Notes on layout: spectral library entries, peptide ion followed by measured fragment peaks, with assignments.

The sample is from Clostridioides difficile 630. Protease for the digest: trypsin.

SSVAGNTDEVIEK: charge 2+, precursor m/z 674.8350
389.24,15 <y3>
488.31,25 <y4>
587.80,18 <y11 2+>
588.29,13
599.34,11 <y5-H2O>
605.28,18
617.35,61 <y5>
665.83,19 <p-H2O 2+>
732.38,83 <y6>
783.35,29
833.42,160 <y7>
904.45,46
930.44,57 <y8-NH3>
947.47,185 <y8>
986.47,139
987.45,54
1004.49,970 <y9>
1057.51,133 <y10-H2O>
1075.52,999 <y10>
1174.60,55 <y11>
1363.62,37
1423.62,20
2425.41,50
2944.56,71
3391.47,68
Confidence in the match: confident, 99%

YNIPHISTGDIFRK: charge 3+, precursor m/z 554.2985
278.11,31 <b2>
435.27,49
443.23,39
450.28,29 <y3>
523.31,30
544.65,41
548.09,33
559.58,26
563.37,107 <y4>
573.27,34
578.16,25
580.91,23
581.32,174
583.32,25
587.32,75 <y10 2+>
587.61,24
590.27,28
594.35,25
595.35,32
596.96,27
598.18,24
653.36,242
683.36,289
708.34,184
741.37,155
795.40,354
905.48,326 <y8-H2O>
908.49,333
923.49,938 <y8>
1036.57,999 <y9>
1179.53,588
1270.69,833 <y11>
1349.62,214
1383.77,251 <y12>
1449.68,405
1479.79,470 <y13-H2O>
1490.04,449
2699.16,450
2713.75,408
3039.74,428
Confidence in the match: confident, 99%

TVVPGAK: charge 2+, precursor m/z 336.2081
372.22,49 <y4>
453.28,99
471.28,16
471.29,85
471.29,999 <y5>
570.36,20 <y6>
592.18,16
2081.77,45
2124.90,49
2854.35,113
Confidence in the match: confident, 98%